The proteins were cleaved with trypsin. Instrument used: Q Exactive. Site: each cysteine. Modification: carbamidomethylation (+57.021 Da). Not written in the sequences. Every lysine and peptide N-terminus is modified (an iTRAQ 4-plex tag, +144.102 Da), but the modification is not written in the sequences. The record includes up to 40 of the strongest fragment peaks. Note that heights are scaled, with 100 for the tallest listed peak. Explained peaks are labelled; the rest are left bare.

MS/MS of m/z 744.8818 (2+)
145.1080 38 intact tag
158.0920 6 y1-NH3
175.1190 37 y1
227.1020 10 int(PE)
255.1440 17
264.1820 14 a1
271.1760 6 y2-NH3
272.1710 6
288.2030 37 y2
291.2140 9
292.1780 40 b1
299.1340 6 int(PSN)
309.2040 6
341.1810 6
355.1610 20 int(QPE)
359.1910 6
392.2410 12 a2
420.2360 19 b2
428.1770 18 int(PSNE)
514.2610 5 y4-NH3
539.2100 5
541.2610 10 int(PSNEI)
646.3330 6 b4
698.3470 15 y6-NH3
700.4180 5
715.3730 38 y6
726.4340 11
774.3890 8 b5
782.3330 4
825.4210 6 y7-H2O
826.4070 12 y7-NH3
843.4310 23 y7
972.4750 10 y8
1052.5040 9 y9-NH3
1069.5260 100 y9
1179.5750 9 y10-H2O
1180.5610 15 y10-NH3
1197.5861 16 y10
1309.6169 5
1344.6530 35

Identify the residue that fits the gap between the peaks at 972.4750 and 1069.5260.
For a gap of 97.0510, the match is proline (P), with residue mass 97.0528.

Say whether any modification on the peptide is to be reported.
No, there is none to report.

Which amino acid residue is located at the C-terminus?
The residue is arginine (R).

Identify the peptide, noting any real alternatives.
FQPEQPSNEIR
Est. probability: 0.99
Other contenders: none in contention

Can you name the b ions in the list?
b1, b2, b4 and b5.